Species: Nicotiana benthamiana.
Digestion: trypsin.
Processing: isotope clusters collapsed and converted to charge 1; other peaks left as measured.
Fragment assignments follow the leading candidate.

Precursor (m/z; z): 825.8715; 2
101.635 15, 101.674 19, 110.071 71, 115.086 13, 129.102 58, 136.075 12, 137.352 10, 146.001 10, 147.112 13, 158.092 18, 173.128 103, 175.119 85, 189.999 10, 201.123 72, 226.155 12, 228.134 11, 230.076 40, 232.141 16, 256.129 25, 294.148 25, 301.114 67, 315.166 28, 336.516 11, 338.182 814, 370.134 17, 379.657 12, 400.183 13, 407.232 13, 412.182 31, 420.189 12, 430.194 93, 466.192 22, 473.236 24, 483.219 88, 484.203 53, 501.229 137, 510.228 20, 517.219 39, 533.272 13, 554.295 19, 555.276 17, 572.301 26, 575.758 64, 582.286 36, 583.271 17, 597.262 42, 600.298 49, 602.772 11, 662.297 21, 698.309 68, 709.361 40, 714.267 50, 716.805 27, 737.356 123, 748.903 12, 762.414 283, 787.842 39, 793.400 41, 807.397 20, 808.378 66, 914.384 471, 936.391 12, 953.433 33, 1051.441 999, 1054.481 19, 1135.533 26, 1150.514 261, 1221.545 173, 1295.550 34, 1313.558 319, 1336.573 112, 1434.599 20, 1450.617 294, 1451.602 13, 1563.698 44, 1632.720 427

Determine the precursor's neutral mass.
Computed: 1649.728 Da. Method: (m/z − 1.00728) × 2.

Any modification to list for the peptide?
Modifications to report: none.

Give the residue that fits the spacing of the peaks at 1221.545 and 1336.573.
Subtraction gives 115.028, which matches the residue mass of aspartate (D) (115.027).

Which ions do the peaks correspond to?
* 175.119 = y1 +R
* 338.182 = y2 +Y
* 510.228 = y4 +GD
* 597.262 = y5 +S
* 698.309 = y6 +T
* 914.384 = y8 +SE
* 1051.441 = y9 +H
* 1150.514 = y10 +V
* 575.758 = y10(2+)
* 1221.545 = y11 +A
* 1336.573 = y12 +D
* 1450.617 = y13 +N
* 1563.698 = y14 +L
* 201.123 = b2 +SL
* 315.166 = b3 +N
* 430.194 = b4 +D
* 501.229 = b5 +A
* 600.298 = b6 +V
* 737.356 = b7 +H
* 953.433 = b9 +SE
* 1054.481 = b10 +T
* 1313.558 = b13 +SGD
* 158.092 = y1-NH3
* 517.219 = y9-H2O(2+)
* 716.805 = y13-H2O(2+)
* 412.182 = b4-H2O
* 483.219 = b5-H2O
* 484.203 = b5-NH3
* 582.286 = b6-H2O
* 583.271 = b6-NH3
* 1295.550 = b13-H2O
* 173.128 = a2
* 473.236 = a5
* 572.301 = a6
* 709.361 = a7
* 228.134 = internal LN
* 230.076 = internal ND
* 301.114 = internal NDA
* 400.183 = internal NDAV
* 110.071 = imm(H)
* 136.075 = imm(Y)

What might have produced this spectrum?
SLNDAVHSETSGDYR (0.99)

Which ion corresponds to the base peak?
The signal at m/z 1051.441 is annotated y9: the last 9 residues (HSETSGDYR), charge 1+.